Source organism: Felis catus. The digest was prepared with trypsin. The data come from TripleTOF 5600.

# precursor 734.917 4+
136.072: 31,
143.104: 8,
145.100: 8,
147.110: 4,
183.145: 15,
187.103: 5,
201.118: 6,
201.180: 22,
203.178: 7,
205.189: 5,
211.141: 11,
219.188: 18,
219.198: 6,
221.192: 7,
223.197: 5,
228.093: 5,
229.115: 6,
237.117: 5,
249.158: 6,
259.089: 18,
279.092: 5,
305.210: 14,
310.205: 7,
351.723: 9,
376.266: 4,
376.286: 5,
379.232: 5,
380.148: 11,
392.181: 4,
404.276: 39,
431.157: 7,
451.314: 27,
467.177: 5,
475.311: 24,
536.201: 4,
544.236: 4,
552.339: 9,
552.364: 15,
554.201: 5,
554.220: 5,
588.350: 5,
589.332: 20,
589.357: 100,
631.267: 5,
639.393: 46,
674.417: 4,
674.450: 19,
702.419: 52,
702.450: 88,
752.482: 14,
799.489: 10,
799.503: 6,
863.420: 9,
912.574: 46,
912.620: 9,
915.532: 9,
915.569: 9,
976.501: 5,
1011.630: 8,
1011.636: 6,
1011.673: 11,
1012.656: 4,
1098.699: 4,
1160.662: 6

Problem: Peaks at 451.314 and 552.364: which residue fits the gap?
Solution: The peaks are 101.050 apart, matching threonine (T) with residue mass 101.048.

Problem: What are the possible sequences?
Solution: [iTRAQ8plex]-VANLPLVSSTYDLVSSAYISTK[iTRAQ8plex] - confident

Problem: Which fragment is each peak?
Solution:
136.072: Imm-Y
211.141: LP internal
229.115: DL internal
305.210: tag ion
376.286: a1
392.181: YDL internal
404.276: b1
451.314: y1
467.177: STYD internal
475.311: b2
552.364: y2
589.357: b3
639.393: y3
702.450: b4
752.482: y4
799.503: b5
912.574: b6
915.532: y5
1011.636: b7
1098.699: b8
1160.662: y8

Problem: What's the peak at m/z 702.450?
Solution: The ion observed at m/z 702.450 is b4. It represents the first 4 residues (VANL), charge 1+.

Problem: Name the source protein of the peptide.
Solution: Perilipin (PLIN2, A0ABI7YFT5), residues 16 to 37.

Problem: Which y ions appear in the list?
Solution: y1, y2, y3, y4, y5 and y8.

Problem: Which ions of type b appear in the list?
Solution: b1, b2, b3, b4, b5, b6, b7 and b8.